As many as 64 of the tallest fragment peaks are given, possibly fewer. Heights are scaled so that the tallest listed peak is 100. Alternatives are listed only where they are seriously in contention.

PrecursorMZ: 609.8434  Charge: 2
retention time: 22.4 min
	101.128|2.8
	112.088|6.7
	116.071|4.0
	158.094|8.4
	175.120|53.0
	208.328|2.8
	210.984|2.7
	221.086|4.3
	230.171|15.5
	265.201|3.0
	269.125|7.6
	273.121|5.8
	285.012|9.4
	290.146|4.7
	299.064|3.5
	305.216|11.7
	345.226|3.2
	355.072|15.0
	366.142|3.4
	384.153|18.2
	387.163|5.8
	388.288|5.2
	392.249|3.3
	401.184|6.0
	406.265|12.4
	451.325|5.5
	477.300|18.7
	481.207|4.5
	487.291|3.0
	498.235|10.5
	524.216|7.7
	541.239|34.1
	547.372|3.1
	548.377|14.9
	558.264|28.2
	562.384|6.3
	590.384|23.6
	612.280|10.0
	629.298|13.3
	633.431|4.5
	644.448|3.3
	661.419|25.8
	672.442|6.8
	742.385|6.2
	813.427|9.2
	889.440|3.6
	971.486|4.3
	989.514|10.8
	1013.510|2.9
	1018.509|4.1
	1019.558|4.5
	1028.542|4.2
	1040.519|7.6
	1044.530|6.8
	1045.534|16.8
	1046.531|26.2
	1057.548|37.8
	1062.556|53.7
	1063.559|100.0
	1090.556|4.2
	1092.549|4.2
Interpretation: [TMTpro]-TALAPGNDR
Estimated probability: 99%
PTMs: a TMTpro tag on the N-terminus | Error: +2.8 ppm | Explained intensity: 41% | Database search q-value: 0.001 | Source protein: MAP/microtubule affinity-regulating kinase 4 (Mark4, Q8CIP4) | Location: 5-13 | Protein's organism: Mus musculus | Order not shown by the fragments: P5-N7
Interpreted peaks:
	101.128|2.8 = n/a
	112.088|6.7 = Imm-R-NH3
	116.071|4.0 = n/a
	158.094|8.4 = y(1)-NH3
	175.120|53.0 = y(1)
	208.328|2.8 = n/a
	210.984|2.7 = n/a
	221.086|4.3 = n/a
	230.171|15.5 = n/a
	265.201|3.0 = n/a
	269.125|7.6 = internal-PGN
	273.121|5.8 = y(2)-NH3
	285.012|9.4 = n/a
	290.146|4.7 = y(2)
	299.064|3.5 = n/a
	305.216|11.7 = whole tag
	345.226|3.2 = n/a
	355.072|15.0 = n/a
	366.142|3.4 = n/a
	384.153|18.2 = internal-PGND
	387.163|5.8 = y(3)-NH3
	388.288|5.2 = n/a
	392.249|3.3 = n/a
	401.184|6.0 = n/a
	406.265|12.4 = b(1)
	451.325|5.5 = n/a
	477.300|18.7 = b(2)
	481.207|4.5 = n/a
	487.291|3.0 = n/a
	498.235|10.5 = n/a
	524.216|7.7 = n/a
	541.239|34.1 = y(5)-NH3
	547.372|3.1 = n/a
	548.377|14.9 = n/a
	558.264|28.2 = y(5)
	562.384|6.3 = a(3)
	590.384|23.6 = b(3)
	612.280|10.0 = y(6)-NH3
	629.298|13.3 = y(6)
	633.431|4.5 = n/a
	644.448|3.3 = n/a
	661.419|25.8 = b(4)
	672.442|6.8 = n/a
	742.385|6.2 = y(7)
	813.427|9.2 = y(8)
	889.440|3.6 = n/a
	971.486|4.3 = n/a
	989.514|10.8 = n/a
	1013.510|2.9 = n/a
	1018.509|4.1 = n/a
	1019.558|4.5 = n/a
	1028.542|4.2 = n/a
	1040.519|7.6 = n/a
	1044.530|6.8 = n/a
	1045.534|16.8 = n/a
	1046.531|26.2 = n/a
	1057.548|37.8 = n/a
	1062.556|53.7 = n/a
	1063.559|100.0 = n/a
	1090.556|4.2 = n/a
	1092.549|4.2 = n/a

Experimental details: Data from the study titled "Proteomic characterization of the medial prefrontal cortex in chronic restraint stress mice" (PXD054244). Organism: Mus musculus. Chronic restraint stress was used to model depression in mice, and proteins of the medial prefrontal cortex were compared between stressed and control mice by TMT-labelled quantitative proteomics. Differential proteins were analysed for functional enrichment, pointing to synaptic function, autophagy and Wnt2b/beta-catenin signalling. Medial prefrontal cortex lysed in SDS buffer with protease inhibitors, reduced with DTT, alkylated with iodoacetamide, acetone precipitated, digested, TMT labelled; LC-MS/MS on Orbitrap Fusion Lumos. Experimental condition: material: medial prefrontal cortex. Proteolytic enzyme: trypsin. Instrument = Orbitrap Fusion Lumos.